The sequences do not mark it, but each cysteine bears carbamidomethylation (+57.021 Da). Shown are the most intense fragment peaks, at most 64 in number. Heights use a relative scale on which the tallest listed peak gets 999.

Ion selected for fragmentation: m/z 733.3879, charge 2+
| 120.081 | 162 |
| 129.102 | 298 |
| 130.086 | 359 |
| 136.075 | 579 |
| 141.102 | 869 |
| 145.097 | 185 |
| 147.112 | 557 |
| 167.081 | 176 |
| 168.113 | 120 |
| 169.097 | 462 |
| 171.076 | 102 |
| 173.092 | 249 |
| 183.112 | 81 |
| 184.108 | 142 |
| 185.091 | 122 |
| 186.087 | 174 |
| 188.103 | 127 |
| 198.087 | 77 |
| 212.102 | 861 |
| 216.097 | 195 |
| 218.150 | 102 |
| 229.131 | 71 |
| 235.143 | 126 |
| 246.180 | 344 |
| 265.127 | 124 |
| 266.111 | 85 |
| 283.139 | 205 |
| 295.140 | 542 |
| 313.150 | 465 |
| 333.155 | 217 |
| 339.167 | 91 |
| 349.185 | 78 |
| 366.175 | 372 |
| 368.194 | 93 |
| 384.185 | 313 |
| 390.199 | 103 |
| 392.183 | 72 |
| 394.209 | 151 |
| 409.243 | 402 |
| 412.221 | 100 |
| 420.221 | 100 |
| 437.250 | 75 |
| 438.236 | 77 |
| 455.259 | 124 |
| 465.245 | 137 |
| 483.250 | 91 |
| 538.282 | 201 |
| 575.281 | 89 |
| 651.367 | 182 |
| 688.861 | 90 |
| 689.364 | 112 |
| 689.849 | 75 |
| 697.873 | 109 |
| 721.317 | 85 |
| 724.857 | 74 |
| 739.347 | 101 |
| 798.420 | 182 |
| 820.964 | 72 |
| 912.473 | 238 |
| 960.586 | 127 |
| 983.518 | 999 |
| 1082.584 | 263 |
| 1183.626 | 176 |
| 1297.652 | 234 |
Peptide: APNTVANFLEYVK (99%)
Modified residues: none
Chemical formula: C68H104N16O20
Calculated mass: 1464.7613 Da
Precursor mass error: -0.0 ppm
Explained intensity: 78%
Residues whose order the peaks leave open: N7-F8
Peak assignments:
| m/z | ion |
|---|---|
| 147.11 | y1 |
| 246.18 | y2 |
| 409.24 | y3 |
| 538.28 | y4 |
| 651.37 | y5 |
| 912.47 | y7 |
| 983.52 | y8 |
| 1082.58 | y9 |
| 1183.63 | y10 |
| 697.87 | y12^2 |
| 169.10 | b2 |
| 283.14 | b3 |
| 384.19 | b4 |
| 483.25 | b5 |
| 129.10 | y1-H2O |
| 130.09 | y1-NH3 |
| 688.86 | y12-H2O^2 |
| 689.36 | y12-NH3^2 |
| 265.13 | b3-H2O |
| 266.11 | b3-NH3 |
| 366.18 | b4-H2O |
| 465.25 | b5-H2O |
| 141.10 | a2 |
| 455.26 | a5 |
| 184.11 | internal PN-CO |
| 186.09 | internal AN |
| 188.10 | internal NT-CO |
| 198.09 | internal NT-H2O |
| 212.10 | internal PN |
| 216.10 | internal NT |
| 295.14 | internal PNT-H2O |
| 313.15 | internal PNT |
| 333.16 | internal ANF |
| 390.20 | internal FLE |
| 392.18 | internal EYV |
| 120.08 | immonium F |
| 136.08 | immonium Y |

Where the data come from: Cleaved with trypsin. The mass spectrometer used was Q Exactive, with HCD as the fragmentation method.